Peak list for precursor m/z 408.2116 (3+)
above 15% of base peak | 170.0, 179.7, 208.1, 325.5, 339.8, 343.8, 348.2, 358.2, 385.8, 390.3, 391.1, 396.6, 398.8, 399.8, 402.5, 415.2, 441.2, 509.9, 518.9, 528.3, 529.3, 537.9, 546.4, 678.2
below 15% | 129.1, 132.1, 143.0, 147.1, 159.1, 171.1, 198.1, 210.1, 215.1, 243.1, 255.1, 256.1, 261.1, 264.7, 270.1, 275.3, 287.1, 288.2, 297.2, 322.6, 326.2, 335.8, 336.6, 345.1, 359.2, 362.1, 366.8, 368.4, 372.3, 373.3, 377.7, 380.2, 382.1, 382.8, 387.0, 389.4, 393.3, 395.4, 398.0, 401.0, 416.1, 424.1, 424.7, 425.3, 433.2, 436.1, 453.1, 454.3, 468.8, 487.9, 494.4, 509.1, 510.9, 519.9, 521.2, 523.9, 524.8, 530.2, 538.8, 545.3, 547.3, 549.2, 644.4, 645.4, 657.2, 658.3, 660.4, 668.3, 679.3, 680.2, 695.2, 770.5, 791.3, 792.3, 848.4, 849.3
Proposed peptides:
#1 WEHLELGPGGK (prob. 0.99)
PTMs: none | Formula: C56H83N15O16 | Calculated mass: 1221.6142 Da | Precursor mass error: -1.0 ppm | Share of listed intensity explained: 34% | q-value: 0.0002 | From protein: KOW domain-containing protein (CHLRE_16g652550v5, A8J9D9) | Species: Chlamydomonas reinhardtii | Precursor neutral mass: 1221.613 Da
Assigned peaks: 147.1 y(1); 179.7 y(4) 2+; 208.1 y(5) 2+; 261.1 y(3); 264.7 y(6) 2+; 348.2 b(5) 2+; 358.2 y(4); 359.2 y(4) isotope; 385.8 y(8) 2+; 402.5 precursor-H2O 3+; 415.2 y(5); 416.1 y(5) isotope; 453.1 b(3); 454.3 y(9) 2+; 518.9 y(10) 2+; 528.3 y(6); 529.3 y(6) isotope; 657.2 y(7); 658.3 y(7) isotope; 695.2 b(5); 770.5 y(8)

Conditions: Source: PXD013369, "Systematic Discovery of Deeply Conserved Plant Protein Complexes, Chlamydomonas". The sample is from Chlamydomonas reinhardtii. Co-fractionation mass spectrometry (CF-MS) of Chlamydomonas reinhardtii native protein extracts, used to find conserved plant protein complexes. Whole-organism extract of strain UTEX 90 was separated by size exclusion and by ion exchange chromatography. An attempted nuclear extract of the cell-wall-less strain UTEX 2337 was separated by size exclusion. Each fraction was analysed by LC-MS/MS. Sample conditions: run type: fraction series; strain: UTEX 2337 (cell wall-less); material: whole cells; extract: nuclear extract (CelLytic PN kit); method: size exclusion fractionation (BioSep-SEC-s4000), Orbitrap Fusion; fraction: 14. Proteolysis was carried out with trypsin. MS2 resolution: low (0.5 m/z tolerance).